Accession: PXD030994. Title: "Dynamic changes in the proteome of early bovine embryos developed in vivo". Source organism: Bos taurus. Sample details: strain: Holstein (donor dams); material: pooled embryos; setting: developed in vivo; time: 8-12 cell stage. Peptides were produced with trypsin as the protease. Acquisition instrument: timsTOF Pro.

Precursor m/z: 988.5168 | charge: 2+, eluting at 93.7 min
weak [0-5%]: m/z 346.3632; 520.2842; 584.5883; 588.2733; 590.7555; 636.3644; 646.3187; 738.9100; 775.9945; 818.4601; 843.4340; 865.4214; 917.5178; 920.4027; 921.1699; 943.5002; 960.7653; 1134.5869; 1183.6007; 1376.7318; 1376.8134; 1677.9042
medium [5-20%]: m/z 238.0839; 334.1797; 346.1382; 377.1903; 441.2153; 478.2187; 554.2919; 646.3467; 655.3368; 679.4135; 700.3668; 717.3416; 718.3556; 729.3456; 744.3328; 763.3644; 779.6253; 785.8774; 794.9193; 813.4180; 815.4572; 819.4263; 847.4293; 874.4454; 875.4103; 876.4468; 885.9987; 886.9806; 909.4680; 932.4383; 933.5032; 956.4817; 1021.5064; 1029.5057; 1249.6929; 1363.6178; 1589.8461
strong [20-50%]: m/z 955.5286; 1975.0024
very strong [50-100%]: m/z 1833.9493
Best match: AAPM[Oxidation]TLQLIFLDGEEALK
Est. probability: 0.90
Molecular formula: C89H146N20O28S | Backbone bonds with an ion: 7 of 17 | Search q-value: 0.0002 | Protein match: Glutaminyl-peptide cyclotransferase-like protein (QPCTL, Q0V8G3) | Position in protein: 213-230 | Protein's organism: Bos taurus | Precursor neutral mass: 1975.019 Da | Order not shown by the fragments: P3-M4, T5-Q7, L11-D12, G13-K18
Marked peaks:
646.3467,y6
874.4454,y8
1021.5064,y9
1134.5869,y10
1589.8461,y14
1833.9493,y16
729.3456,b7
955.5286,b9
744.3328,y7-NH3
346.1382,int. PM[Oxidation]T
700.3668,int. PM[Oxidation]TLQL